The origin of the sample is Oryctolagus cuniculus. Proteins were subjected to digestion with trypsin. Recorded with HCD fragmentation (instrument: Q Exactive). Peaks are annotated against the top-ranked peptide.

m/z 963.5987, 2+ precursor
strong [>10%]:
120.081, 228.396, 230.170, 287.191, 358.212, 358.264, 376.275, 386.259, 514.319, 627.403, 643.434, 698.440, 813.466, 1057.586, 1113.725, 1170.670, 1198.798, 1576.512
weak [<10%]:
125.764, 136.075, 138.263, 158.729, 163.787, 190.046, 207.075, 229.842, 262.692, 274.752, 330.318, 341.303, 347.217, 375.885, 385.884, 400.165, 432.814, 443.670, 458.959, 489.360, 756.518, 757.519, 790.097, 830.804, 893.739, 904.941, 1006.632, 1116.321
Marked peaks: y1 +K[TMT6plex] (376.275); y2 +I (489.360); y4 +PG (643.434); y5 +L (756.518); y8 +PFL (1113.725); b1 +[TMT6plex]-G (287.191); b2 +V (386.259); b3 +Q (514.319); b4 +I (627.403); b5 +A (698.440); b6 +D (813.466); b8 +PF (1057.586); b9 +L (1170.670); a2 (358.264); internal-PFL (358.212); F immonium (120.081); cleaved tag (230.170)
Best match: [TMT6plex]-GVQIADPFLLPGIK[TMT6plex] (prob. 0.99)
Modifications: a TMT 6/10/11-plex tag on the N-terminus and a TMT 6/10/11-plex tag on K14
Monoisotopic mass: 1925.1756 Da
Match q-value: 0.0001
Protein match: NAD(P)(+)--arginine ADP-ribosyltransferase (ART3, A0A5F9C2N4)
Order not fixed by the main ion series: P7-F8, P11-G12